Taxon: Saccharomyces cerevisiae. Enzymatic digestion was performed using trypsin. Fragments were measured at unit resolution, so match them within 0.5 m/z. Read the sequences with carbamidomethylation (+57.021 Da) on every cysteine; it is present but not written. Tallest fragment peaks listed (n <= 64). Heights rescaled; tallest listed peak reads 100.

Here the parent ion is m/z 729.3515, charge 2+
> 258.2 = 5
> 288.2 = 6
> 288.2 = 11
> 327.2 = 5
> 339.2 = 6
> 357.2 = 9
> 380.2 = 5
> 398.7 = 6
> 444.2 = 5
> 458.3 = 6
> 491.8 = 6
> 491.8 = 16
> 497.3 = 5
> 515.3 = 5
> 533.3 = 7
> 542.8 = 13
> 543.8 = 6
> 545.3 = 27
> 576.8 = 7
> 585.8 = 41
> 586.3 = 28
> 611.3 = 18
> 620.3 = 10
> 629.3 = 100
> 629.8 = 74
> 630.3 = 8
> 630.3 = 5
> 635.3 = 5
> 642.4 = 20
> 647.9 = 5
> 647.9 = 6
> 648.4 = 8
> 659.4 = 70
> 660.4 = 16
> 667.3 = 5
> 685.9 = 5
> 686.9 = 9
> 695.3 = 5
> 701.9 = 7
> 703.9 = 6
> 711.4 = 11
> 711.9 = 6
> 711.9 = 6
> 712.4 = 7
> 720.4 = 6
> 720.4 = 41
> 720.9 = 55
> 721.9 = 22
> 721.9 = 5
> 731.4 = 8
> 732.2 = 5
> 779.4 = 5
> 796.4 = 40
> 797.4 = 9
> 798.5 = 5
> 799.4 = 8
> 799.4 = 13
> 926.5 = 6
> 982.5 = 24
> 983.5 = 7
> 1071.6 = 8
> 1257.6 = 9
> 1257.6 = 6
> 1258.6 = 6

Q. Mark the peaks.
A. 545.3: y4; 659.4: y5; 796.4: y6; 398.7: y6^2; 982.5: y8; 491.8: y8^2; 1257.6: y11; 629.3: y11^2; 685.9: y12^2; 533.3: b6; 799.4: b8; 779.4: y6-NH3; 620.3: y11-H2O^2; 357.2: b4-H2O; 458.3: b5-H2O; 515.3: b6-H2O; 288.2: y2 or b3; 585.8: y10^2 or b11^2; 642.4: y5-NH3 or b12^2; 720.4: parent-H2O^2; 660.4: y5 13C; 797.4: y6 13C; 983.5: y8 13C

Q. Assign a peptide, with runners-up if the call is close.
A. SLSSTGEHNQELR
Estimated probability: 99%
Not ruled out: n/a

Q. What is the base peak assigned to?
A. The annotation at m/z 629.3 is y11^2, which stands for the last 11 residues (SSTGEHNQELR), charge 2+.

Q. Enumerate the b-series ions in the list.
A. b6 and b8.